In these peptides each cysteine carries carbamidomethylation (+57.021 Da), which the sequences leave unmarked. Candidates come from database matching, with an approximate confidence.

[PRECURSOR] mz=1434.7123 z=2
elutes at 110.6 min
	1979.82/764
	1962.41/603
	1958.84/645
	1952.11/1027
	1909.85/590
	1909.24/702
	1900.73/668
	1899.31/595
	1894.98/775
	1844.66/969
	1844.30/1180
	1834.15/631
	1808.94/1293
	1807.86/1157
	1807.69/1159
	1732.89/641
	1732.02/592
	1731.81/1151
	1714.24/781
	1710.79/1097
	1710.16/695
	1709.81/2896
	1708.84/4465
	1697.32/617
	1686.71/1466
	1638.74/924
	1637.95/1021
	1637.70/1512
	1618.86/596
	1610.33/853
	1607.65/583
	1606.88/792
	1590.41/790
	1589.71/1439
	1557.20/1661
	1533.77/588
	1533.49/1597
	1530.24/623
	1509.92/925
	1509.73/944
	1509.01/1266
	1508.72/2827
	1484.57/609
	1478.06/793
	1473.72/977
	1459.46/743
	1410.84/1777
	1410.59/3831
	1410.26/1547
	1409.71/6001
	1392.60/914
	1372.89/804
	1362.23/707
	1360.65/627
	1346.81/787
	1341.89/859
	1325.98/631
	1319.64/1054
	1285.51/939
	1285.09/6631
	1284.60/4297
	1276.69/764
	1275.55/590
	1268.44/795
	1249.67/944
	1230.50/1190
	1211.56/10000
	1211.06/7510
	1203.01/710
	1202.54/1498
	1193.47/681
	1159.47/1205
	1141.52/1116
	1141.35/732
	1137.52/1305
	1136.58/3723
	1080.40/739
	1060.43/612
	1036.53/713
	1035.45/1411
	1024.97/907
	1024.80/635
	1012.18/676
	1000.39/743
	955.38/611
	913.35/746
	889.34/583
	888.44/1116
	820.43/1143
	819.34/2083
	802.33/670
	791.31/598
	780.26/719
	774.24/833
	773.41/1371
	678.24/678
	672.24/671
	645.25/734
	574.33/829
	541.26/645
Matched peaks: 574.33 -> y5, 645.25 -> y6, 773.41 -> y7, 888.44 -> y8, 1035.45 -> y9, 1136.58 -> y10, 1249.67 -> y11, 1409.71 -> y12, 1508.72 -> y13, 1637.70 -> y14, 1708.84 -> y15, 1807.86 -> y16, 1894.98 -> y17, 1024.97 -> y19^2, 1211.56 -> y22^2, 1285.09 -> y23^2, 819.34 -> b7, 1060.43 -> b10, 1159.47 -> b11, 1230.50 -> b12, 1618.86 -> b15, 1731.81 -> b16, 1979.82 -> b18, 1392.60 -> y12-NH3, 802.33 -> b7-NH3, 955.38 -> b9-H2O, 1141.52 -> b11-H2O, 791.31 -> a7, 1202.54 -> a12, 774.24 -> y7 isotope, 820.43 -> b7 isotope, 889.34 -> y8 isotope, 1036.53 -> y9 isotope, 1137.52 -> y10 isotope, 1709.81 -> y15 isotope, 1808.94 -> y16 isotope
Suggested sequence: EAVFPFQPGSVAEVCITFDQANLTVK at M+1
How sure: 90%
Modifications: only the fixed ones; Chemical formula: C130H199N31O40S; Calculated monoisotopic mass: 2866.4211 Da; Matched intensity: 49%; Bond coverage: 16 of 25; Protein: Galectin-1 (LGALS1, P09382); Position in protein: 75-100; Protein's organism: Homo sapiens; Measured neutral mass: 2867.410 Da (M+1 peak); Residues the ladder does not order: E1-V3, P5-Q7, P8-G9, N22-K26

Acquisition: This sample is of Homo sapiens origin. Sample details: material: dental pulp. Digested with trypsin. Instrument: LTQ Orbitrap Elite, CID. Fragment m/z values are accurate only to about 0.5.